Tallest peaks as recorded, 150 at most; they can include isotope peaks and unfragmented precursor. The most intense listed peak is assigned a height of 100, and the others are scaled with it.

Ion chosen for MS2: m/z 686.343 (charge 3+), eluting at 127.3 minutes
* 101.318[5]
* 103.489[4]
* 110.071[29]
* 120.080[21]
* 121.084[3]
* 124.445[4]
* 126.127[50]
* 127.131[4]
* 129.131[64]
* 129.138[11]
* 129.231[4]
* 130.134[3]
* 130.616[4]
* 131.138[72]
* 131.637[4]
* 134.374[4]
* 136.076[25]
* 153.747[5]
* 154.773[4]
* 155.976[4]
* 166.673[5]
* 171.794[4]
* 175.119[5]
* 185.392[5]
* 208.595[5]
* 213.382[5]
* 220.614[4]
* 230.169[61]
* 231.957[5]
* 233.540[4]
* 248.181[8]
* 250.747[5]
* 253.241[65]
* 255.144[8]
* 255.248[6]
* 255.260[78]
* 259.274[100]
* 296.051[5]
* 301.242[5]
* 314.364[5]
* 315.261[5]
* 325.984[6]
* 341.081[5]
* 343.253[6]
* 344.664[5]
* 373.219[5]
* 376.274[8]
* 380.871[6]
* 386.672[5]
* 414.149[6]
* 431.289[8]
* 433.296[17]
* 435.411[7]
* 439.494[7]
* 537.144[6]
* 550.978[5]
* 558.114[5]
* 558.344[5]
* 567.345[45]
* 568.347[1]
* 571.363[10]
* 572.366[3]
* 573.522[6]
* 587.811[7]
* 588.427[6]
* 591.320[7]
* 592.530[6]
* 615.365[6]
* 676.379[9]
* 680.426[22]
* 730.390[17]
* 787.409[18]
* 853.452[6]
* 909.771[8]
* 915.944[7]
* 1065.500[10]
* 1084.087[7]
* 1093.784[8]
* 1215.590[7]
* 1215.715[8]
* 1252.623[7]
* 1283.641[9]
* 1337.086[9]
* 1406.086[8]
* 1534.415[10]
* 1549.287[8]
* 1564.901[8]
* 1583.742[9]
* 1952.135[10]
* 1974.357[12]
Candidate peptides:
1. (+229.16)-TNIGDGYDASSGVFTAPR, fairly confident
Modified residues: a TMT 6/10/11-plex tag on the N-terminus
Calculated monoisotopic mass: 2056.0064 Da
Explained intensity: 34%
Backbone bonds with an ion: 7 of 17
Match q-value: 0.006
Observed mass: 2056.007 Da
Stretches of unproven order: T1-I3, Y7-D8, A9-V13, F14-P17
Fragment matches:
175.119 y1 +R
591.320 y5
558.344 b3 +(+229.16)-TNI
615.365 b4 +G
730.390 b5 +D
787.409 b6 +G
1065.500 b8 +YD
255.144 y2-NH3
120.080 immonium F
136.076 immonium Y
230.169 whole tag
126.127 reporter
127.131 reporter
129.131 reporter
129.138 reporter
130.134 reporter
131.138 reporter
121.084 immonium F isotope

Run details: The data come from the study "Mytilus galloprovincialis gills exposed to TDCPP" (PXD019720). Species: Mytilus galloprovincialis. Proteolysis was carried out with trypsin. Recorded on LTQ Orbitrap Elite.